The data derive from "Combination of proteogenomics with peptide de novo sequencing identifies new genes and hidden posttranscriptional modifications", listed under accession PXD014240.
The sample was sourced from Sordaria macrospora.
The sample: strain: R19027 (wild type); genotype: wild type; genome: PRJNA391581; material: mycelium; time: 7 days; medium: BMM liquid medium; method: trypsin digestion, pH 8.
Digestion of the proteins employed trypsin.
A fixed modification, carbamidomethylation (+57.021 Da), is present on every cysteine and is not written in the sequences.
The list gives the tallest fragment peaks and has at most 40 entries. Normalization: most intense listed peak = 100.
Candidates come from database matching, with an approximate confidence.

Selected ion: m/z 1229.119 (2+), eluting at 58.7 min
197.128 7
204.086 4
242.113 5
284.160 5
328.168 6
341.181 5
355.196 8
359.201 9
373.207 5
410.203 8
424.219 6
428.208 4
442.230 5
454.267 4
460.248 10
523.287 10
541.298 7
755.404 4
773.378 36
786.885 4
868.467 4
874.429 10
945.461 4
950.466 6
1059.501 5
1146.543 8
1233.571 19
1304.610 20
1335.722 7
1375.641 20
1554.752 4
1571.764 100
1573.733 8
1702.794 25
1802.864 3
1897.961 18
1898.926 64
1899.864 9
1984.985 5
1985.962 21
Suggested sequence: VSATLSPVMPVAASSNATPSETPSR (confidence 0.99)
Modifications: none
Formula: C103H173N29O38S
Calculated monoisotopic mass: 2456.2217 Da
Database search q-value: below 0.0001
Source protein: BTB domain-containing protein (SMACR_07310, A0A8S8ZHR1)
Location: 625-649
Species: Sordaria macrospora
Order taken from the database: V1-L5, P7-V8, P10-V11, P19-E21, P23-R25
Annotation:
1571.764  y16
1898.926  y19
773.378  y7
1702.794  y17
1985.962  y20
1304.610  y13
1375.641  y14
1233.571  y12
460.248  y4
874.429  y8
359.201  y3
1146.543  y11
541.298  b6-H2O
197.128  int(PV)
328.168  int(PVM)
373.207  int(SATL)
341.181  b4-H2O
284.160  int(SPV)
1059.501  y10
454.267  b5-H2O
945.461  y9
1554.752  y16-NH3
868.467  b9-H2O